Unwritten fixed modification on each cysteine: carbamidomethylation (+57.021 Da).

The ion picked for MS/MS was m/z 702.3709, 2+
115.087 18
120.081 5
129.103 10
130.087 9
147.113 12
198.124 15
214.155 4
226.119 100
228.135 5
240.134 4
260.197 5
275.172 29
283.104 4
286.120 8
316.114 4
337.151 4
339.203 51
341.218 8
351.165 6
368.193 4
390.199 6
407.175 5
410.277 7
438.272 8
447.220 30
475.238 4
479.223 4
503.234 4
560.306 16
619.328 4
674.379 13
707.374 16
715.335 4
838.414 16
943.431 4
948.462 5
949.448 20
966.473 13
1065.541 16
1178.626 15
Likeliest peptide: PQLVQMFIGDGAK (confident)
PTMs: none; Formula: C63H102N16O18S; Theoretical neutral mass: 1402.7279 Da; Intensity explained: 81%; Protein match: 26S proteasome regulatory subunit 6A (PSMC3, P17980); Neutral mass: 1402.727 Da
Assigned peaks:
immonium F	120.081
y1-H2O	129.103
y1-NH3	130.087
y1	147.113
a2	198.124
b2	226.119
internal VQ	228.135
y3	275.172
b3	339.203
internal QLV	341.218
y4	390.199
internal QMF	407.175
a4	410.277
b4	438.272
y5	447.220
y6	560.306
y7	707.374
y8	838.414
y9-H2O	948.462
y9-NH3	949.448
y9	966.473
y10	1065.541
y11	1178.626

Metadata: Sample: Homo sapiens. Fragment ions were generated by HCD.